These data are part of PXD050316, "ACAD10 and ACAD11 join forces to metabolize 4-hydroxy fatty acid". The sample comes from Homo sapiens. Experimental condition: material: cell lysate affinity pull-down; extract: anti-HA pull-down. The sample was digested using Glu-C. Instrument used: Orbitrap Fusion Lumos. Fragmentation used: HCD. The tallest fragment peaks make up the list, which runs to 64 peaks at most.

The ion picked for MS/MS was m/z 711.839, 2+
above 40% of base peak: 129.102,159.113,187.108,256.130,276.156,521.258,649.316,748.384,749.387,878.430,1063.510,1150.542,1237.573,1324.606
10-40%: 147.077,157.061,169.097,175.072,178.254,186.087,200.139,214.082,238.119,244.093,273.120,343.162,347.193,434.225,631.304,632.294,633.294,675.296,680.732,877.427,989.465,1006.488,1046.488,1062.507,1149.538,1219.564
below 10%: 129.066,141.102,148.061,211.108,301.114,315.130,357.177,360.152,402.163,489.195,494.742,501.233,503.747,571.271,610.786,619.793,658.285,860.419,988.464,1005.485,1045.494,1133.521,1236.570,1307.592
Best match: VSSSGQEVQSSAKE
Confidence: 0.99
Mods: none | Formula: C56H95N17O26 | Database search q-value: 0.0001 | From protein: Keratin, type I cytoskeletal 9 (KRT9, P35527) | Position in protein: 356-369 | Order not fixed by the main ion series: V1-S2
Assignments: y1 (148.061) | y2 (276.156) | y3 (347.193) | y4 (434.225) | y5 (521.258) | y6 (649.316) | y7 (748.384) | y8 (877.427) | y9 (1005.485) | y10 (1062.507) | y11 (1149.538) | y12 (1236.570) | b2 (187.108) | b7 (675.296) | y6-H2O (631.304) | y6-NH3 (632.294) | y9-NH3 (988.464) | b2-H2O (169.097) | b3-H2O (256.130) | b4-H2O (343.162) | a2 (159.113) | int(SS-CO) (147.077) | int(SS-H2O) (157.061) | int(SS) (175.072) | int(GQ) (186.087) | int(AK) (200.139) | int(SGQ) (273.120) | int(GQE) (315.130) | int(QEV) (357.177) | int(SSGQ) (360.152) | int(SGQE) (402.163)